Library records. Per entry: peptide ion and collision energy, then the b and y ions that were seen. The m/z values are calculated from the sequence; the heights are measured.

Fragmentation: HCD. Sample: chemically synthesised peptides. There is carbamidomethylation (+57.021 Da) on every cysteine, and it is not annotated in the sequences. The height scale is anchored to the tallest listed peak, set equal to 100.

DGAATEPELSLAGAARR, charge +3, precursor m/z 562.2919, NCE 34
• 173.06 / 42 b2
• 175.12 / 10 y1
• 244.09 / 41 b3
• 301.18 / 1 y6^2+
• 315.13 / 6 b4
• 331.22 / 1 y2
• 357.72 / 1 y7^2+
• 401.24 / 3 y8^2+
• 402.26 / 1 y3
• 416.18 / 2 b5
• 457.78 / 9 y9^2+
• 473.29 / 1 y4
• 522.30 / 4 y10^2+
• 530.32 / 2 y5
• 545.22 / 1 b6
• 570.83 / 100 y11^2+
• 601.35 / 2 y6
• 635.35 / 21 y12^2+
• 685.87 / 61 y13^2+
• 714.44 / 1 y7
• 721.39 / 46 y14^2+
• 756.91 / 6 y15^2+
• 801.47 / 1 y8
• 914.55 / 1 y9
• 1140.65 / 1 y11

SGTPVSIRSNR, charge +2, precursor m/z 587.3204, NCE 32
• 145.06 / 8 b2
• 175.12 / 40 y1
• 246.11 / 22 b3
• 343.16 / 3 b4
• 366.71 / 4 y6^2+
• 376.19 / 17 y3
• 464.77 / 100 y8^2+
• 515.29 / 15 y9^2+
• 529.26 / 4 b6
• 543.80 / 8 y10^2+
• 645.38 / 4 y5
• 732.41 / 10 y6
• 798.45 / 8 b8
• 831.48 / 4 y7
• 928.53 / 17 y8
• 999.52 / 24 b10

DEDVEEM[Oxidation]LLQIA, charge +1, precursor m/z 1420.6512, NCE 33
• 245.08 / 17 b2
• 331.20 / 6 y3
• 360.10 / 62 b3
• 459.17 / 39 b4
• 588.21 / 44 b5
• 717.26 / 80 b6
• 864.29 / 100 b7
• 977.38 / 74 b8
• 1090.46 / 28 b9
• 1218.52 / 9 b10

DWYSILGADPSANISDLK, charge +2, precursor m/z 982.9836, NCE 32
• 147.11 / 5 y1
• 260.20 / 8 y2
• 302.11 / 64 b2
• 375.22 / 3 y3
• 462.26 / 12 y4
• 465.18 / 16 b3
• 472.76 / 1 y9^2+
• 552.21 / 13 b4
• 575.34 / 8 y5
• 665.29 / 4 b5
• 689.38 / 11 y6
• 760.42 / 6 y7
• 778.38 / 2 b6
• 835.40 / 1 b7
• 847.45 / 3 y8
• 944.50 / 100 y9
• 1059.53 / 11 y10
• 1130.57 / 9 y11
• 1187.59 / 34 y12
• 1300.67 / 22 y13
• 1413.76 / 3 y14
• 1500.79 / 3 y15

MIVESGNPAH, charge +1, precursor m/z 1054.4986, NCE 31
• 156.08 / 45 y1
• 227.11 / 9 y2
• 245.13 / 14 b2
• 324.17 / 100 y3
• 344.20 / 10 b3
• 438.21 / 13 y4
• 473.24 / 10 b4
• 495.23 / 12 y5
• 560.27 / 4 b5
• 582.26 / 20 y6
• 617.30 / 4 b6
• 711.31 / 11 y7
• 731.34 / 14 b7
• 810.37 / 12 y8
• 828.39 / 4 b8
• 899.43 / 7 b9

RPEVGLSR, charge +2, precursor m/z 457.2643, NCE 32
• 175.12 / 54 y1
• 254.16 / 16 b2
• 262.15 / 5 y2
• 270.15 / 1 b5^2+
• 326.69 / 1 b6^2+
• 370.21 / 4 b7^2+
• 375.24 / 1 y3
• 379.21 / 28 y7^2+
• 383.20 / 18 b3
• 432.26 / 10 y4
• 482.27 / 6 b4
• 531.32 / 40 y5
• 539.29 / 21 b5
• 652.38 / 35 b6
• 660.37 / 20 y6
• 739.41 / 30 b7
• 757.42 / 100 y7

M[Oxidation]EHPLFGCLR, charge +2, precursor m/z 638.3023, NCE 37
• 175.12 / 9 y1
• 277.09 / 5 b2
• 288.20 / 2 y2
• 383.21 / 1 y6^2+
• 414.14 / 10 b3
• 431.73 / 5 y7^2+
• 448.23 / 1 y3
• 500.26 / 6 y8^2+
• 505.26 / 9 y4
• 511.20 / 1 b4
• 564.78 / 1 y9^2+
• 624.28 / 1 b5
• 652.32 / 18 y5
• 765.41 / 13 y6
• 862.46 / 100 y7
• 988.40 / 1 b8
• 999.52 / 5 y8
• 1128.56 / 1 y9